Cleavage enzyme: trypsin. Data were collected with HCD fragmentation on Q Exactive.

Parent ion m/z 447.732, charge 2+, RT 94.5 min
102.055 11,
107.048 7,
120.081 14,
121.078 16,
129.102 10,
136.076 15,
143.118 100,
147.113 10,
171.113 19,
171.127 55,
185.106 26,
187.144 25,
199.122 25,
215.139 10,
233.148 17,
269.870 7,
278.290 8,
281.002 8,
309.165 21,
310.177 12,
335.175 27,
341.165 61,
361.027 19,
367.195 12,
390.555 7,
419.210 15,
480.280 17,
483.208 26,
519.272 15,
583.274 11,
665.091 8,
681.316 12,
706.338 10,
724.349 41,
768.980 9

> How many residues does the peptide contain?
8 residues in total.

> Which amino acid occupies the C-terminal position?
K, lysine.

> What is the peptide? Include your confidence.
GLEDLGYK 0.99

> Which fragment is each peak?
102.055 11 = Imm-E,
107.048 7 = ?,
120.081 14 = ?,
121.078 16 = ?,
129.102 10 = y1-H2O,
136.076 15 = Imm-Y,
143.118 100 = a2,
147.113 10 = y1,
171.113 19 = b2,
171.127 55 = ?,
185.106 26 = ?,
187.144 25 = ?,
199.122 25 = ?,
215.139 10 = ?,
233.148 17 = ?,
269.870 7 = ?,
278.290 8 = ?,
281.002 8 = ?,
309.165 21 = ?,
310.177 12 = y2,
335.175 27 = ?,
341.165 61 = ?,
361.027 19 = ?,
367.195 12 = y3,
390.555 7 = ?,
419.210 15 = ?,
480.280 17 = y4,
483.208 26 = ?,
519.272 15 = ?,
583.274 11 = ?,
665.091 8 = ?,
681.316 12 = ?,
706.338 10 = y6-H2O,
724.349 41 = y6,
768.980 9 = ?

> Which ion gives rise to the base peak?
The peak at m/z 143.118 belongs to a2, i.e. the first 2 residues (GL), charge 1+, minus CO.

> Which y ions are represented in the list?
y1, y2, y3, y4 and y6.